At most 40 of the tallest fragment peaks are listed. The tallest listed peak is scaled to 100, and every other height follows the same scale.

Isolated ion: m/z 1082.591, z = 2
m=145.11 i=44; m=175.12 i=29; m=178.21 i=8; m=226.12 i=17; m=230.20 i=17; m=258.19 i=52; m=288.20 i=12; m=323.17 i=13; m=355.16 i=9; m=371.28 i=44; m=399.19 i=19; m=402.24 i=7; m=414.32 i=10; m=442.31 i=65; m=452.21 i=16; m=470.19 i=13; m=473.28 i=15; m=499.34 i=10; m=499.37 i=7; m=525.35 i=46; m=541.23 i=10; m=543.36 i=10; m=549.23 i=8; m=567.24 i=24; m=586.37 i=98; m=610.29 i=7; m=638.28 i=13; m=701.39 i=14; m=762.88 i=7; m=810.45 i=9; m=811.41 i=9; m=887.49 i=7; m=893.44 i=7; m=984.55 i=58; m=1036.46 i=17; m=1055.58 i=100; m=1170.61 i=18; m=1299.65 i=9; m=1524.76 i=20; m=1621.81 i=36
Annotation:
  175.12 y1
  288.20 y2
  402.24 y3
  473.28 y4
  586.37 y5
  701.39 y6
  887.49 y8
  984.55 y9
  1055.58 y10
  1170.61 y11
  1299.65 y12
  1524.76 y14
  762.88 y14(2+)
  1621.81 y15
  811.41 y15(2+)
  258.19 b1
  371.28 b2
  442.31 b3
  543.36 b4
  525.35 b4-18
  230.20 a1
  414.32 a3
  226.12 internal PQ
  323.17 internal PPQ
  355.16 internal PQE
  399.19 internal PSVD
  452.21 internal PPQE
  470.19 internal PQED
  541.23 internal PQEDA
  567.24 internal PPQED
  638.28 internal PPQEDA
  145.11 intact tag
Best match: (itraq4)-ILATPPQEDAPSVDIANIR
Confidence: 0.99
Mods: an iTRAQ 4-plex tag on the N-terminus
Molecular formula: C92[13C]3H158N25[15N]O31
Theoretical neutral mass: 2163.1657 Da
Cleavages seen: 16 of 18
From protein: Transketolase (Tkt, P40142)
Protein positions: 284-302
Observed mass: 2163.167 Da

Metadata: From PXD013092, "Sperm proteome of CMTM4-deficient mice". Organism: Mus musculus. Sample conditions: material: sperm; itraq mix: Cmtm4 knockout and wild type. Enzymatic digestion was performed using trypsin. The experiment used Q Exactive as its mass spectrometer.